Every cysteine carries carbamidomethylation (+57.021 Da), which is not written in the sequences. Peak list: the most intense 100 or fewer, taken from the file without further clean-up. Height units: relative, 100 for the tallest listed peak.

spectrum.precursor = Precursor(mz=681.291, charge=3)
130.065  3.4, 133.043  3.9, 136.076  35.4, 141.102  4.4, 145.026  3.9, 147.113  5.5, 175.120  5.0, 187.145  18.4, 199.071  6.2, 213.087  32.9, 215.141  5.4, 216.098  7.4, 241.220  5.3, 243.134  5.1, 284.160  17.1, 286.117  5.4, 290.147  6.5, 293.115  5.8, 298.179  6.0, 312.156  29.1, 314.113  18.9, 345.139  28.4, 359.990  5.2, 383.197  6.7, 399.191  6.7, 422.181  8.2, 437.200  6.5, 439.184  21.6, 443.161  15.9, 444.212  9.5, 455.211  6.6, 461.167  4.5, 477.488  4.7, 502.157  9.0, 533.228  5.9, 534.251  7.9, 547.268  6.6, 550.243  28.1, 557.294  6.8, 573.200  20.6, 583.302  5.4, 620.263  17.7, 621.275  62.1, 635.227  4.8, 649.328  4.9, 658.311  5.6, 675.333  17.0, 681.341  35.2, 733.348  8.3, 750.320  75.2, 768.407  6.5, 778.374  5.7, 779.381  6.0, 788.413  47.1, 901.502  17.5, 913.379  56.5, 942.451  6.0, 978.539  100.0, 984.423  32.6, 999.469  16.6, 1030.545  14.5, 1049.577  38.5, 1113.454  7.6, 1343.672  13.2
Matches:
#1 TNEVLPDCEAYEAQCSR (0.99)
Modified residues: only the fixed ones
Explained intensity: 39%
Backbone bonds with an ion: 12 of 16
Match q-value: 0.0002
From protein: Hemolin (LOC113507179, A0A7E5WY89)
Protein's organism: Trichoplusia ni
Neutral mass: 2040.851 Da
Fragment assignments: {"175.12": "y1 +R", "422.18": "y3 +CS", "550.24": "y4 +Q", "621.28": "y5 +A", "750.32": "y6 +E", "913.38": "y7 +Y", "984.42": "y8 +A", "1113.45": "y9 +E", "216.10": "b2 +TN", "345.14": "b3 +E", "444.21": "b4 +V", "557.29": "b5 +L", "199.07": "b2-NH3", "502.16": "PDCE internal", "573.20": "PDCEA internal", "133.04": "immonium C(cam)", "136.08": "immonium Y"}

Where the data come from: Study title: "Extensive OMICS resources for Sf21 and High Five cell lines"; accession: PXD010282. The study covers Spodoptera frugiperda and Trichoplusia ni. Experimental condition: strain: High Five; material: cells; extract: tryptic peptides, high pH reversed-phase prefractionated; method: MaxQuant Andromeda peak list, HCD FTMS. Enzyme: trypsin. The software merged each recognised isotope cluster into one peak at charge 1.